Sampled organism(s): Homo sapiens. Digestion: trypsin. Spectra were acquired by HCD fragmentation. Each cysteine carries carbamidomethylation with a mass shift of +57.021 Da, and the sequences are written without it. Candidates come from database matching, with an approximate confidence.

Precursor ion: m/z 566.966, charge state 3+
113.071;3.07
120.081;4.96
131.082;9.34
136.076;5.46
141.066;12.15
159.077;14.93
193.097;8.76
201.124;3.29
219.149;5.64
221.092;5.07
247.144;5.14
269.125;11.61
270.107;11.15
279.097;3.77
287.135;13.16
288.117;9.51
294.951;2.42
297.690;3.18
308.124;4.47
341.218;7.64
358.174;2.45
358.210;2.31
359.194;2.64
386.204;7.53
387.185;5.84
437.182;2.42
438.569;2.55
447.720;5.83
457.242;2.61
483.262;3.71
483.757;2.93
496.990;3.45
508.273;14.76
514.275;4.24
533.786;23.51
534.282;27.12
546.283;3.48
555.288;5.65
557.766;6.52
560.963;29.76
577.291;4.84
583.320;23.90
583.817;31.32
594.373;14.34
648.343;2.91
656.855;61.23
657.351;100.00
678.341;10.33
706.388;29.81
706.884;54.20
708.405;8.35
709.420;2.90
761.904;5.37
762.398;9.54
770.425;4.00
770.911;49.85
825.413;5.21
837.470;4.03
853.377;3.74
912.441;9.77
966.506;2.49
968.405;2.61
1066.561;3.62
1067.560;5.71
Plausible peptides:
#1 GTQVFVTEQ[Deamidated]NPRPPK	0.80
#2 GTQVFVTEQN[Deamidated]PRPPK	0.15
Same sequence; the site is what is uncertain.
Protein: Signal-regulatory protein delta (SIRPD, Q9H106); Protein positions: 134-148; Species: Homo sapiens; Precursor neutral mass: 1697.876 Da
Peak assignments under the best match: 657.351 (y11^2), 706.884 (y12^2), 770.911 (y13^2), 583.817 (y10^2), 560.963 (precursor-H2O^3), 534.282 (y9^2), 159.077 (b2), 594.373 (y5), 287.135 (b3), 141.066 (b2-H2O), 269.125 (b3-H2O), 270.107 (b3-NH3), 762.398 (y13-NH3^2), 131.082 (a2), 708.405 (y6), 341.218 (y3), 386.204 (b4), 1067.560 (y9), 219.149 (internal-VF-CO), 761.904 (y13-H2O^2), 247.144 (internal-VF), 120.081 (immonium F), 514.275 (y13^3), 837.470 (y7), 201.124 (internal-VT), 297.690 (y5^2), 483.757 (y8^2), 648.343 (y11-H2O^2), 966.506 (y8), 358.210 (a4)